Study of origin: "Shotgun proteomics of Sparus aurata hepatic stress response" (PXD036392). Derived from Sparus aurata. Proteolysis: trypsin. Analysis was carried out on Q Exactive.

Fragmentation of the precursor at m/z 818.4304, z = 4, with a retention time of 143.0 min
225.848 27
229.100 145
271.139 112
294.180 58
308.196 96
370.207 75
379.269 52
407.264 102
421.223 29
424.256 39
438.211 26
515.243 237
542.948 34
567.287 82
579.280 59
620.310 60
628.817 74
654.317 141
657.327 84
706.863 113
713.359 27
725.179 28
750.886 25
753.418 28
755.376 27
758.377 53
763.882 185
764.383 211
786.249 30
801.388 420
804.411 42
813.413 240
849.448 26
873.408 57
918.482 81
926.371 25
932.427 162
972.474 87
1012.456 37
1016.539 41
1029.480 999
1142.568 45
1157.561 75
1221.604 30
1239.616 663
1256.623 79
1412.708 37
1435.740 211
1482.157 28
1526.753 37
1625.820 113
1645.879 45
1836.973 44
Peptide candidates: {"KYTHEVDVGQVGVNVPIPVPLPMFSFTGSR": "very high"}
PTMs: none
Chemical formula: C150H232N38O42S
Mass error: +0.5 ppm
Matched intensity: 75%
Cleavages seen: 17 of 29
From protein: Methylmalonate-semialdehyde/malonate-semialdehyde dehydrogenase [acylating], mitochondrial (ALDH6A1, A0A671UE45)
Location: 449-478
Protein's organism: Sparus aurata
Peak assignments: 229.100 -> internal PM, 271.139 -> internal GVN, 294.180 -> internal PVP, 308.196 -> internal PIP, 370.207 -> internal VGVN, 407.264 -> internal VPIP, 424.256 -> internal NVPI, 515.243 -> y9++, 567.287 -> y5+, 579.280 -> b10++, 620.310 -> y11++, 628.817 -> b11++, 654.317 -> y6+, 657.327 -> b12++, 706.863 -> b13++, 755.376 -> b14-NH3++, 758.377 -> b6+, 763.882 -> b14++, 764.383 -> b14++ isotope, 801.388 -> y7+, 804.411 -> b15-H2O++, 813.413 -> b15++, 873.408 -> b7+, 918.482 -> b17++, 932.427 -> y8+, 972.474 -> b8+, 1016.539 -> b19++, 1142.568 -> y10+, 1157.561 -> b10+, 1221.604 -> y11-H2O+, 1239.616 -> y11+, 1256.623 -> b11+, 1412.708 -> b13+, 1435.740 -> y13+, 1526.753 -> b14+, 1625.820 -> b15+, 1645.879 -> y15+